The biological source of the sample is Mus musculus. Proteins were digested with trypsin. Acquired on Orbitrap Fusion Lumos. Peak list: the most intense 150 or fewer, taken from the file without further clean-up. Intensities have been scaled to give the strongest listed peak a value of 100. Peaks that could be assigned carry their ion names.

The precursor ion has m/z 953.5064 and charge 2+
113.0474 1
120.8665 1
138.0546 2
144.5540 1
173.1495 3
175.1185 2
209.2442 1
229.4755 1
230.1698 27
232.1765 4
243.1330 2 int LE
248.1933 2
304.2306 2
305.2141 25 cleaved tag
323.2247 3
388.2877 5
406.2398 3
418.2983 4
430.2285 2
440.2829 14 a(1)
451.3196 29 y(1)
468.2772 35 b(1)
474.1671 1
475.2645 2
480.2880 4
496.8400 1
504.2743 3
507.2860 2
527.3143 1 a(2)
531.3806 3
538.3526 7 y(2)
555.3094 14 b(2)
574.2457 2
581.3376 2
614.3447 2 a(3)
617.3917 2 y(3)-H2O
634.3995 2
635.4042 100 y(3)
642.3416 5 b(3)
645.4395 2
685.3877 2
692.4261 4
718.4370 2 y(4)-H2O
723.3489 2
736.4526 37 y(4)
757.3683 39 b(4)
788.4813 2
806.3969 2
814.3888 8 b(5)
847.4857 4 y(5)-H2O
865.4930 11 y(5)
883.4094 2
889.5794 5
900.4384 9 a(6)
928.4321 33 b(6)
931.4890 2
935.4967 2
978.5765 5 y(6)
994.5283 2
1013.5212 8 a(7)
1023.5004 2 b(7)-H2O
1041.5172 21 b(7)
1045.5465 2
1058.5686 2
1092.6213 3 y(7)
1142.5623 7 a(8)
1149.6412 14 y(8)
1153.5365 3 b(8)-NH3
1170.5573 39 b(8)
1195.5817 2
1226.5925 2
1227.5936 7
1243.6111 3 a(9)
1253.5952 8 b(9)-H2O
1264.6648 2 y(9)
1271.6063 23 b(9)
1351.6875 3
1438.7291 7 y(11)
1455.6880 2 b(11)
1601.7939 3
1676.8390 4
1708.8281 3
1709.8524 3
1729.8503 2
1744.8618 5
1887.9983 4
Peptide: [TMTpro]-YSSN[Deamidated]GNLETPSK[TMTpro]
Assignment confidence: 0.99
PTMs: a TMTpro tag on the N-terminus, deamidation on N4 and a TMTpro tag on K12; Theoretical neutral mass: 1904.9977 Da; Share of listed intensity explained: 77%; Bonds covered: 11 of 11; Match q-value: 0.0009; From protein: Occludin (Ocln, Q61146); Measured neutral mass: 1904.998 Da; Stretches of unproven order: none